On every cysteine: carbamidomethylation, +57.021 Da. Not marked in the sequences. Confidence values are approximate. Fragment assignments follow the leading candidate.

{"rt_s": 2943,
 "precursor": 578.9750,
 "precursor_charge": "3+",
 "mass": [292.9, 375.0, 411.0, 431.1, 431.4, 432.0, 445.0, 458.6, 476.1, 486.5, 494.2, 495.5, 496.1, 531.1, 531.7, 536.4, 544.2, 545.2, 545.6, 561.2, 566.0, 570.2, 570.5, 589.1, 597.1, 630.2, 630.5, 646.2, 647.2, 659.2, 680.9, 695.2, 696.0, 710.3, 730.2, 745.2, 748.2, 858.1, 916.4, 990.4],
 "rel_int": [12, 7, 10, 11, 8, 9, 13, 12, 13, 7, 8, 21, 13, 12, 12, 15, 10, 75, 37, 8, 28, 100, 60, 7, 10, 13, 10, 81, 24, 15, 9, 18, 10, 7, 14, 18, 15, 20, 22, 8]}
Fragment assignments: 375.0: y3 +EAR, 476.1: y4 +T, 589.1: y5 +I, 646.2: y6 +G, 494.2: y9++ +NQV, 748.2: b6, 990.4: b8 +NQ, 495.5: b8++, 545.2: b9++ +V, 630.2: b11++ +GI, 680.9: b12++ +T, 730.2: b6-H2O, 486.5: b8-H2O++, 745.2: y7 or b13++, 647.2: y6 isotope
Proposed peptides:
1. RYDTVINQVGITEAR - 0.99
PTMs: none
Molecular formula: C74H123N23O25
Theoretical neutral mass: 1733.9060 Da
Share of listed intensity explained: 40%
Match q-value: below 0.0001
Stretches of unproven order: R1-I6, N7-Q8, E13-R15

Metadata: The sample originates from Rhizobium cf. leguminosarum. The sample: material: whole cell lysate; treatment: sulfoquinovose. The protease here was trypsin. Acquired on LTQ Orbitrap Elite with CID. MS2 resolution: low (0.5 m/z tolerance).